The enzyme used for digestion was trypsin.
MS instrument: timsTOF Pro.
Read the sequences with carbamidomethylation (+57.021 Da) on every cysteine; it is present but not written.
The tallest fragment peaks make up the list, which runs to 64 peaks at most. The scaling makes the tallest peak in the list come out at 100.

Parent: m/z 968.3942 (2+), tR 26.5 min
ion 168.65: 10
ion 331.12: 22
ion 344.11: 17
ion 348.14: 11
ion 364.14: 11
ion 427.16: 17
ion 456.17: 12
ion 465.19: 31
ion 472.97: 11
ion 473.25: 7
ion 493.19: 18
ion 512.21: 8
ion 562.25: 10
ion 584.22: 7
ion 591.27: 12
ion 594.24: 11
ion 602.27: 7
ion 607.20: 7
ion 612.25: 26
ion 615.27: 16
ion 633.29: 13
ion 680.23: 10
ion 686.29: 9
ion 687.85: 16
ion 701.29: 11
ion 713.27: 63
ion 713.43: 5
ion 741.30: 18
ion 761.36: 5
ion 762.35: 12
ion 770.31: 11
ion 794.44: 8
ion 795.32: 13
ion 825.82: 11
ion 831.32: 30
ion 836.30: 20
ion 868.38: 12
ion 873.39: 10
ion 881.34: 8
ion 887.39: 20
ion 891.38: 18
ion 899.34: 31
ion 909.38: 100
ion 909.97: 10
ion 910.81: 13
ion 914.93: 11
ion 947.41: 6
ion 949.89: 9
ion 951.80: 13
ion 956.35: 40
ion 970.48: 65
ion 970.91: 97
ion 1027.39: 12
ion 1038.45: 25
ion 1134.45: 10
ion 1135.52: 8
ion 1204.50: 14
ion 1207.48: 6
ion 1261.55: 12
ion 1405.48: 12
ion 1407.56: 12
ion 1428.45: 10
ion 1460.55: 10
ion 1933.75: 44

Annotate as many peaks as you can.
  348.14 y3 +AEE
  612.25 y5 +TY
  741.30 y6 +E
  909.38 y8 +PA
  456.17 b4
  584.22 b5 +Q
  713.27 b6 +E
  770.31 b7 +G
  899.34 b8 +E
  956.35 b9 +G
  1027.39 b10 +A
  493.19 y4-H2O
  594.24 y5-H2O
  891.38 y8-H2O
  1407.56 b14-H2O
  364.14 int YAE
  562.25 int PAETY

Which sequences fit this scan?
(pyro)-QSEQQEGEGAPAETYAEE
Confidence: high, 90%